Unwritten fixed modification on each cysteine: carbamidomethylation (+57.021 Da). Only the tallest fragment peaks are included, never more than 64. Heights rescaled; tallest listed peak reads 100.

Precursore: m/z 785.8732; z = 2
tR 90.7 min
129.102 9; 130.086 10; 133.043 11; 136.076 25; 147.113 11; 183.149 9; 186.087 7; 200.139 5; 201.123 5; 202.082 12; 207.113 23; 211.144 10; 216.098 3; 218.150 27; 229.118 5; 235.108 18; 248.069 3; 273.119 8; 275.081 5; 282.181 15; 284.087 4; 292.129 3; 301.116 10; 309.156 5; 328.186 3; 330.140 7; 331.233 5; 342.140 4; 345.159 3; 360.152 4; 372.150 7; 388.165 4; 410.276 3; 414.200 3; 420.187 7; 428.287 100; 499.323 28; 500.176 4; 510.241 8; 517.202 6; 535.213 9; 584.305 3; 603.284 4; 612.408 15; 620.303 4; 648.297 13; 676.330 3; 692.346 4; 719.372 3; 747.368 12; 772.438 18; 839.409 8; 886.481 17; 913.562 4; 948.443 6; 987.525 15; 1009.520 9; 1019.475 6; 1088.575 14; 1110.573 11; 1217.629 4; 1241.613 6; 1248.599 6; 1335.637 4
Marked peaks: 129.102 is y(1)-H2O+, 130.086 is y(1)-NH3+, 147.113 is y(1)+, 202.082 is b(2)+, 330.140 is b(3)+, 676.330 is y(12)-H2O++, 692.346 is y(6)+, 839.409 is y(7)+, 1009.520 is y(9)+, 1110.573 is y(10)+, 1241.613 is y(11)+
Likeliest peptide: SNQMTGLFSTIDEK
ID confidence: 0.90
Modifications: none; Formula: C66H107N17O25S; Calculated monoisotopic mass: 1569.7345 Da; Explained intensity: 14%; Bonds covered: 7 of 13; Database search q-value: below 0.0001; Stretches of unproven order: S1-N2, G6-L7, S9-E13
Looks chimeric with: YAGQDIVSNASCTTNCLAPLAK/3 at m/z 785.37, with 218.150 is y(2)+, 235.108 is b(2)+, 292.129 is b(3)+, 331.233 is y(3)+, 420.187 is b(4)+, 428.287 is y(4)+, 499.323 is y(5)+, 535.213 is b(5)+, 612.408 is y(6)+, 648.297 is b(6)+, 747.368 is b(7)+, 772.438 is y(7)+, 886.481 is y(8)+, 948.443 is b(9)+, 987.525 is y(9)+, 1019.475 is b(10)+, 1088.575 is y(10)+, 1248.599 is y(11)+, 1335.637 is y(12)+

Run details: Organisms in this study: Escherichia coli and Bacillus subtilis subsp. subtilis 6051-HGW. The sample: strain: K12; material: cells; medium: M9 minimal medium with glucose; treatment: glucose-2-13C labeling; dose: 0% 13C2 glucose (natural abundance). Enzymatic digestion was performed using trypsin. Instrument and fragmentation method: Q Exactive Plus, HCD.